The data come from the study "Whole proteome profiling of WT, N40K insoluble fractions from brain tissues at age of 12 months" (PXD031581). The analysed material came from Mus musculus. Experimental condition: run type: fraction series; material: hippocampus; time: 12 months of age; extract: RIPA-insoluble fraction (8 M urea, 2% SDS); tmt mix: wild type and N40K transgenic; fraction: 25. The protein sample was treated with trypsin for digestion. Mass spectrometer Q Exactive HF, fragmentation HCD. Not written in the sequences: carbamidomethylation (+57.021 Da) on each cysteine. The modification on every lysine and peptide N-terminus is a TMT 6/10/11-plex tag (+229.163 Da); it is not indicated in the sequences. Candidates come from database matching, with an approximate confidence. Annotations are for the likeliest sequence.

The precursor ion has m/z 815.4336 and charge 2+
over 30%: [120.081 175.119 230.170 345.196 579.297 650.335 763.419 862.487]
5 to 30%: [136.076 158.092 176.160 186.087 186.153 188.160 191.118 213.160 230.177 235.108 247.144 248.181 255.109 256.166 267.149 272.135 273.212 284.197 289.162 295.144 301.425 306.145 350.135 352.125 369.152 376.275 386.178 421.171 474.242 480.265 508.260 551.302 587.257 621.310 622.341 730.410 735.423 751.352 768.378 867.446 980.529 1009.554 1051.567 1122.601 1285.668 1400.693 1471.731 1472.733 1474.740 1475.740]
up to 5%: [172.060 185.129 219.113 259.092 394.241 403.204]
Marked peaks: y1 +R at 175.12, y2 +N at 289.16, y3 +N at 403.20, y4 +A at 474.24, y5 +F at 621.31, y6 +F at 768.38, y7 +V at 867.45, y8 +I at 980.53, y9 +A at 1051.57, y10 +A at 1122.60, y11 +Y at 1285.67, b1 +D at 345.20, b2 +Y at 508.26, b3 +A at 579.30, b4 +A at 650.34, b5 +I at 763.42, b6 +V at 862.49, b7 +F at 1009.55, y1-NH3 at 158.09, y2-NH3 at 272.14, y3-NH3 at 386.18, y6-NH3 at 751.35, a2 at 480.27, a3 at 551.30, a4 at 622.34, a5 at 735.42, int AI at 185.13, int AN at 186.09, int FA-CO at 191.12, int IV at 213.16, int FA at 219.11, int YA at 235.11, int VF at 247.14, int AAI at 256.17, int FF-CO at 267.15, int AIV at 284.20, int FF at 295.14, int YAA at 306.15, imm(F) at 120.08, imm(Y) at 136.08, tag ion at 230.17
Call: DYAAIVFFANNR (0.99)
PTMs: only the fixed ones
Theoretical neutral mass: 1628.8514 Da
Precursor error: +0.8 ppm
Matched intensity: 80%
Protein's organism: Mus musculus
Residues whose order the peaks leave open: none